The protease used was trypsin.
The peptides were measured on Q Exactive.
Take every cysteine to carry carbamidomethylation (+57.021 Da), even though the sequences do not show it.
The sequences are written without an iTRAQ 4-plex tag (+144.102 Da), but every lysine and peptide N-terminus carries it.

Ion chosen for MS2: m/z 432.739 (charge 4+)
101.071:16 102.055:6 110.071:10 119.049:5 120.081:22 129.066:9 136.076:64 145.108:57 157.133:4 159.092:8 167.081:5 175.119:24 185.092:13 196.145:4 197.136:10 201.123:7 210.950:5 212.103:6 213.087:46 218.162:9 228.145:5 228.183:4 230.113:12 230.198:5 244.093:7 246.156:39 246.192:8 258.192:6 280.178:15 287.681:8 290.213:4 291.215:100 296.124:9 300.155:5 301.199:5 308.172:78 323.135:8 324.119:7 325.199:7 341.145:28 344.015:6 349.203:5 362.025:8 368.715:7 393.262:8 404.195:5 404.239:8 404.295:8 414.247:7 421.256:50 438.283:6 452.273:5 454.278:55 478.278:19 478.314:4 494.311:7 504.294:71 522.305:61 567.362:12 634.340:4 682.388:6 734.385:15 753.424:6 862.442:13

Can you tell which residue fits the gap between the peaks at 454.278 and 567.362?
The spacing of 113.084 matches leucine or isoleucine (L/I), whose residue mass is 113.084.

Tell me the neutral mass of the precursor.
1726.927 Da, which is the difference m/z − 1.00728 multiplied by 4.

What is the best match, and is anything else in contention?
YITPDQLADLYK
Match confidence: high

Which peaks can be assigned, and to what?
immonium Q at 101.071, immonium Y at 136.076, intact tag at 145.108, internal PD-28 at 185.092, internal PD at 213.087, internal DQ at 244.093, a1 at 280.178, y1 at 291.215, internal LAD at 300.155, b1 at 308.172, internal PDQ at 341.145, a2 at 393.262, b2 at 421.256, y2 at 454.278, a3 at 494.311, b3-18 at 504.294, b3 at 522.305, y3 at 567.362, y4 at 682.388, b5 at 734.385, y5 at 753.424, b6 at 862.442

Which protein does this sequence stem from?
Alpha-enolase (Eno1, P17182), residues 270 to 281.

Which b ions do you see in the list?
b1, b2, b3, b5 and b6.